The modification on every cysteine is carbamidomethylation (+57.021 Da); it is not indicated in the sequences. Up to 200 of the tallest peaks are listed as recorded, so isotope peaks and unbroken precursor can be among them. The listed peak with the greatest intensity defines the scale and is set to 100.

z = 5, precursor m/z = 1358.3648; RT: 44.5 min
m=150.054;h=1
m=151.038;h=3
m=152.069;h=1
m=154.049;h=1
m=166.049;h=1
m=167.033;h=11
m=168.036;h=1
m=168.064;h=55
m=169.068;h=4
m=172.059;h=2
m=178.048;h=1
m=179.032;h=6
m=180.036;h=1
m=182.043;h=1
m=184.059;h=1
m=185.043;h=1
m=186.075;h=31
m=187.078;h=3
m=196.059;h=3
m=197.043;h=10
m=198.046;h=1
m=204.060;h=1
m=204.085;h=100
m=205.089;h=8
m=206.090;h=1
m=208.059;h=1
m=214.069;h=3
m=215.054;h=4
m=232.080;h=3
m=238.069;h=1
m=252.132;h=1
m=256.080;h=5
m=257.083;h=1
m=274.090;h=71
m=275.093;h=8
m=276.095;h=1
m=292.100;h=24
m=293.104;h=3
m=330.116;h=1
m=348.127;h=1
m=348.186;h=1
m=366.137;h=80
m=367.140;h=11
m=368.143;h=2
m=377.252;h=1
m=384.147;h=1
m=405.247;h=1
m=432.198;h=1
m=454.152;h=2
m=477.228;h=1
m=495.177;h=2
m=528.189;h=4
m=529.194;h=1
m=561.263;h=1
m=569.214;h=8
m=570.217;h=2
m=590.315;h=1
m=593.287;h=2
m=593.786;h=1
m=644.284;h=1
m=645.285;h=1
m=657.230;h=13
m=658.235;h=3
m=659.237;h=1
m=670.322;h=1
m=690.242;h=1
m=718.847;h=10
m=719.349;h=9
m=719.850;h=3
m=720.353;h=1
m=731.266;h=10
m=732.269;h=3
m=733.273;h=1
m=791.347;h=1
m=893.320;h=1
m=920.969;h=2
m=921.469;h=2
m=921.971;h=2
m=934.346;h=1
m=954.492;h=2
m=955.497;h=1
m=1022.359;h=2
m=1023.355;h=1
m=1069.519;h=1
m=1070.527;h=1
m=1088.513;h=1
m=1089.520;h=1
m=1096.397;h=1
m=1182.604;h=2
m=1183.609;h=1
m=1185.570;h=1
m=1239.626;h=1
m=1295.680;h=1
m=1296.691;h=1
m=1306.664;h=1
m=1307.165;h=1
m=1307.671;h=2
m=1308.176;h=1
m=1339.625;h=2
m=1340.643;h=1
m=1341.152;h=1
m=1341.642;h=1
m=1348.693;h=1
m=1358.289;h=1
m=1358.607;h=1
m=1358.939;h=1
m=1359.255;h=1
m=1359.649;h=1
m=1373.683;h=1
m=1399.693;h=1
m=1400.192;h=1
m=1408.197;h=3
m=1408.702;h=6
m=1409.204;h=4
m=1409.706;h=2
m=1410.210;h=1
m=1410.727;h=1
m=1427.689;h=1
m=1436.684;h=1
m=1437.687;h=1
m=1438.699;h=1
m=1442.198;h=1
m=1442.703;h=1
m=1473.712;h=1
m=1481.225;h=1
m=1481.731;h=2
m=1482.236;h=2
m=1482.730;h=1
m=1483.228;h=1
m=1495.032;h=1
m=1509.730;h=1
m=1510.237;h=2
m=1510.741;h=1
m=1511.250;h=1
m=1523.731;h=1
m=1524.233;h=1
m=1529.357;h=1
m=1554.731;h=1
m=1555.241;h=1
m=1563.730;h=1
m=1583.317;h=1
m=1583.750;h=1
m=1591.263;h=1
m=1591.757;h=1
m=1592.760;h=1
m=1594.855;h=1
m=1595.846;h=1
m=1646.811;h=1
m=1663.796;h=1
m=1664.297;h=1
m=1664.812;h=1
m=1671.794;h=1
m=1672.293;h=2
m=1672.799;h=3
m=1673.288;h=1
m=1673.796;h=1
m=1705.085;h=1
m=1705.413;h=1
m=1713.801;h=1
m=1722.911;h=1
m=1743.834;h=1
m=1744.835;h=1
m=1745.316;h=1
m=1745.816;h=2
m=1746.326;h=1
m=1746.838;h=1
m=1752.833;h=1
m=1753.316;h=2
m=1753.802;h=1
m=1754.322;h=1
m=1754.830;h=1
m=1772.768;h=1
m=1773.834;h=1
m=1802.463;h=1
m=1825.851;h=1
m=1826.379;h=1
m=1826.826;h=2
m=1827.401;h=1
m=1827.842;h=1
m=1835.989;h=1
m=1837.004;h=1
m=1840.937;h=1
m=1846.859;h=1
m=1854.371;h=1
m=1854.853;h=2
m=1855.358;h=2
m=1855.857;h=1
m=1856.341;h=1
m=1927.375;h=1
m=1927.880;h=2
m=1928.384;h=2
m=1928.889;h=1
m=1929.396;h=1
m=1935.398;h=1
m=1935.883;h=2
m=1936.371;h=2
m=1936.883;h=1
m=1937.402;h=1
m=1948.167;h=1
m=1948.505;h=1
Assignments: no ion series assigned
Likeliest peptide: not identified
Neutral mass: 6786.788 Da

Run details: Digest: trypsin. The fragmentation method was HCD.